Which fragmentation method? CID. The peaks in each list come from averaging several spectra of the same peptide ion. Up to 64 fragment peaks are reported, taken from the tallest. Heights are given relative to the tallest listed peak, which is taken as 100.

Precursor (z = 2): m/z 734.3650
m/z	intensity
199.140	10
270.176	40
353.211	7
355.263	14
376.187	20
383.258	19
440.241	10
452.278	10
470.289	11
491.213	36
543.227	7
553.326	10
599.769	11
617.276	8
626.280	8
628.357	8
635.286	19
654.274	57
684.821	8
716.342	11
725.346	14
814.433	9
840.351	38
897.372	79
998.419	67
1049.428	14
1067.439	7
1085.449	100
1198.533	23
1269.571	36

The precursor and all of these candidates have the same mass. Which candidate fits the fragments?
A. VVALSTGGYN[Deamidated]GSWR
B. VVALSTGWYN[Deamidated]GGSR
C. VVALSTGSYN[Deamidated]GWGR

Result: B, VVALSTGWYN[Deamidated]GGSR.

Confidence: very high
Fragment matches: 376.187 y4 | 491.213 y5 | 654.274 y6 | 840.351 y7 | 897.372 y8 | 998.419 y9 | 1085.449 y10 | 543.227 y10^2 | 1198.533 y11 | 599.769 y11^2 | 1269.571 y12 | 635.286 y12^2 | 684.821 y13^2 | 199.140 b2 | 270.176 b3 | 383.258 b4 | 470.289 b5 | 628.357 b7 | 814.433 b8 | 1067.439 y10-18 | 626.280 y12-18^2 | 452.278 b5-18 | 553.326 b6-18 | 355.263 a4 | 725.346 prec-18^2